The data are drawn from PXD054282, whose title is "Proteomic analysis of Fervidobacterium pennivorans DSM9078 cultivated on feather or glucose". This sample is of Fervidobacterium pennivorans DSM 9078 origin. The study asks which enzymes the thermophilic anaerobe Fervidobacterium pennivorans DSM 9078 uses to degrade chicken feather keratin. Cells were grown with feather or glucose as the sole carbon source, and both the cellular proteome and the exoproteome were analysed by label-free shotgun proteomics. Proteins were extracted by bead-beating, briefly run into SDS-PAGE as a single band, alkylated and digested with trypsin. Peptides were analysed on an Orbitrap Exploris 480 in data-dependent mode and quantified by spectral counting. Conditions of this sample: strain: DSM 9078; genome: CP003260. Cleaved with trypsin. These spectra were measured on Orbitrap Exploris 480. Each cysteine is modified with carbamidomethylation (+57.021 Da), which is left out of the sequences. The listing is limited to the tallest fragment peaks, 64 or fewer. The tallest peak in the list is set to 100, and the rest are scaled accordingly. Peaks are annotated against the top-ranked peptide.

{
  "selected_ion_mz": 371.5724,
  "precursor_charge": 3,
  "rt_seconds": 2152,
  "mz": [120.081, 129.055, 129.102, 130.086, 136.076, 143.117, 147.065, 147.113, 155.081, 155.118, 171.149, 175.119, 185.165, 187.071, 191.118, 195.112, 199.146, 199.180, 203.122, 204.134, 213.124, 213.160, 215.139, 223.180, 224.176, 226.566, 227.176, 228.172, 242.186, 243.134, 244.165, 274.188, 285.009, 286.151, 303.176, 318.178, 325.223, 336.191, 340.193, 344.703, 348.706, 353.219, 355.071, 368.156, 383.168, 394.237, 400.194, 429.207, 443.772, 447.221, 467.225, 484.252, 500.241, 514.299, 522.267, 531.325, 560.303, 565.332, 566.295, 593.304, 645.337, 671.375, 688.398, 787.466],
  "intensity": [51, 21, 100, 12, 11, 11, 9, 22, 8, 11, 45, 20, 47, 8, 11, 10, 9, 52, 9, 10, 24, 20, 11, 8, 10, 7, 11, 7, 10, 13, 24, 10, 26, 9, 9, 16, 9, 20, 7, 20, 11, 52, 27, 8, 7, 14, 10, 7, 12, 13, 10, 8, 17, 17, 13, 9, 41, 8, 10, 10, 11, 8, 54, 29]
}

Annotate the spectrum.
{"147.113": "y1", "204.134": "y2", "318.178": "y3", "447.221": "y4", "560.303": "y5", "688.398": "y6", "344.703": "y6^2", "787.466": "y7", "394.237": "y7^2", "443.772": "y8^2", "227.176": "b2", "129.102": "y1-H2O", "130.086": "y1-NH3", "429.207": "y4-H2O", "671.375": "y6-NH3", "336.191": "y6-NH3^2", "199.180": "a2"}

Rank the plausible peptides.
#1 IIVVKLENGK (99%)

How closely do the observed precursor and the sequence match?
The theoretical value, m/z 371.5728, yields a relative error of -1.0 ppm.

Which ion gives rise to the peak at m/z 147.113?
m/z: 147.113 | Ion: y1 | Description: the last residue (K), charge 1+

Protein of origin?
Chemotaxis signal transduction protein (Ferpe_1035, H9UCA0), residues 94 to 103.

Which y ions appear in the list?
y1, y2, y3, y4, y5, y6, y7 and y8.